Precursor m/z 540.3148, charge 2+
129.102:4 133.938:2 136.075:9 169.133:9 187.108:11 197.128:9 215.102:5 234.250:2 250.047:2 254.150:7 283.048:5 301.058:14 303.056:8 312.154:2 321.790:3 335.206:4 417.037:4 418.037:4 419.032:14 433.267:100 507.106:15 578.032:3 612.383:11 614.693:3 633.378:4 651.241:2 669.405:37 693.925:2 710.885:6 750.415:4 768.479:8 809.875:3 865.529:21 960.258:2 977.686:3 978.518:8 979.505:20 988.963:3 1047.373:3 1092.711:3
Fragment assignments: {"internal VP-CO": 169.133, "a2": 187.108, "internal VP": 197.128, "b2": 215.102, "internal PVG": 254.150, "b3": 312.154, "y7 2+": 335.206, "y9 2+": 433.267, "y6": 612.383, "y7": 669.405, "y8": 768.479, "y9": 865.529}
Leading candidate: DVPVGPGLLGR
Estimated probability: 75%
Runners-up: nothing close

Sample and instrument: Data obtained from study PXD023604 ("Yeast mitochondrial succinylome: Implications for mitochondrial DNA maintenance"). The sample was taken from Saccharomyces cerevisiae. The study maps lysine succinylation of proteins in purified mitochondria of Saccharomyces cerevisiae. Mitoplasts from wild type and an LSC1 deletion strain (succinyl-CoA ligase subunit) were analysed in biological triplicates, with anti-succinyllysine enrichment and a protein background aliquot. Mitoplast proteins acetone-precipitated, reduced, alkylated, trypsin-digested, oxidised with H2O2, C18 SPE; 5% kept for protein background, 95% enriched with anti-succinyllysine antibody resin; LC-MS/MS on LTQ Orbitrap Elite. Proteins were digested with trypsin. Note that the data were acquired on LTQ Orbitrap Elite with HCD fragmentation.